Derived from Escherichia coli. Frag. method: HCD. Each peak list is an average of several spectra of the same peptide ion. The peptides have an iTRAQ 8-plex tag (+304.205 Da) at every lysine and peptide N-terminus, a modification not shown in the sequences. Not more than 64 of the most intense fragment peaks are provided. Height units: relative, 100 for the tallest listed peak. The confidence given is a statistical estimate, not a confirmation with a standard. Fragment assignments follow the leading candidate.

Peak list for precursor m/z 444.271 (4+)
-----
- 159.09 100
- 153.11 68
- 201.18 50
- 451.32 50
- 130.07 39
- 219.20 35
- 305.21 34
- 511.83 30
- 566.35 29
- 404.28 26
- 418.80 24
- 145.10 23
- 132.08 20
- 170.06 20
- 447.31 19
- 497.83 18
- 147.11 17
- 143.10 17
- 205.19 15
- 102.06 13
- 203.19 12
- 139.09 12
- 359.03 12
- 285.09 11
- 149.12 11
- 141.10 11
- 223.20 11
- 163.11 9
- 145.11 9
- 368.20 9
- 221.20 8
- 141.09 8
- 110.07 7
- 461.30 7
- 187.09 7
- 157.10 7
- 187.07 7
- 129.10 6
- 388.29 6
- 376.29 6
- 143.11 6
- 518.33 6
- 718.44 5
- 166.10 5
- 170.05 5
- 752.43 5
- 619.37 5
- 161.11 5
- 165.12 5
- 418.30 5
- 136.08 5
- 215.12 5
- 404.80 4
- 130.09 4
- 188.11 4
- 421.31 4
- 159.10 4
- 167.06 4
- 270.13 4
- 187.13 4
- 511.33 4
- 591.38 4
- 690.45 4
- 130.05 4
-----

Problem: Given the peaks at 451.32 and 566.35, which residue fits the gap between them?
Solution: The residue mass of aspartate (D) is 115.03, which matches the gap of 115.03.

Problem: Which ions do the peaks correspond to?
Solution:
451.32: y_1 +K
566.35: y_2 +D
752.43: y_3 +W
404.28: b_1 +V
418.80: b_2++ +K
447.31: b_3++ +G
511.83: b_4++ +E
368.20: y_3-NH3++
376.29: a_1
619.37: internal KGE
102.06: immonium E
159.09: immonium W
305.21: tag ion

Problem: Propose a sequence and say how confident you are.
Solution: VKGEWDK
Est. probability: 0.99
Close rivals: none

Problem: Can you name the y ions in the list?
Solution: y1, y2 and y3.

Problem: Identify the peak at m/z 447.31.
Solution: The peak at m/z 447.31 belongs to b_3++, i.e. the first 3 residues (VKG), charge 2+.

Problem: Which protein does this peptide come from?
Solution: Acid stress chaperone HdeA (hdeA, P0AES9), residues 99 to 105.